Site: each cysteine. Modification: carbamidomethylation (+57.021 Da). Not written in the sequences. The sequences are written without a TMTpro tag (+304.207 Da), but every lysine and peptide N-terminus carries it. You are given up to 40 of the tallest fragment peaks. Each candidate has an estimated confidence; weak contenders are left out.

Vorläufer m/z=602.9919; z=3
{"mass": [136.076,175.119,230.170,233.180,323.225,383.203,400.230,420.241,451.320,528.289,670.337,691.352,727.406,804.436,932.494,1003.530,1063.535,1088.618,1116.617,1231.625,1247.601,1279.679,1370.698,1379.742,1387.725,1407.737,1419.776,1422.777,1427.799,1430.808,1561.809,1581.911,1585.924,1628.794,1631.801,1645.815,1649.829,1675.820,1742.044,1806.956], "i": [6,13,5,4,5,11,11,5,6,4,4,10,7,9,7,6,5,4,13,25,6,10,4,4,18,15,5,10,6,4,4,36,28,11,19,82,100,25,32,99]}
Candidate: DRPAMQLYQPGAR
Conf.: 0.99
Runners-up: none
PTMs: only the fixed ones
Monoisotopic mass: 1805.9531 Da
Mass error: +0.4 ppm
Cleavages seen: 10 of 12
Measured neutral mass: 1805.954 Da
Fragment annotation: 1806.956: precursor, 1231.625: y11, 1387.725: y12, 1407.737: b9, 175.119: y1, 1116.617: b7, 383.203: y4-NH3, 400.230: y4, 691.352: y6, 1279.679: b8, 804.436: y7, 932.494: y8, 727.406: b4-NH3, 136.076: imm Y, 1003.530: b6, 420.241: b1, 1063.535: y9, 1088.618: a7, 1379.742: a9, 1370.698: y12-NH3, 528.289: y5, 1561.809: b11

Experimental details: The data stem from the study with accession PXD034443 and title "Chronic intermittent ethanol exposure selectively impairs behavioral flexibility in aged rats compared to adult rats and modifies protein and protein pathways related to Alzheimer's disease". The biological source of the sample is Rattus norvegicus. The sample: material: hippocampus; time: aged (70 weeks old at start); tmt mix: ethanol gavage and water gavage rats; fraction: 1. The proteins underwent trypsin digestion. The data come from Q Exactive HF.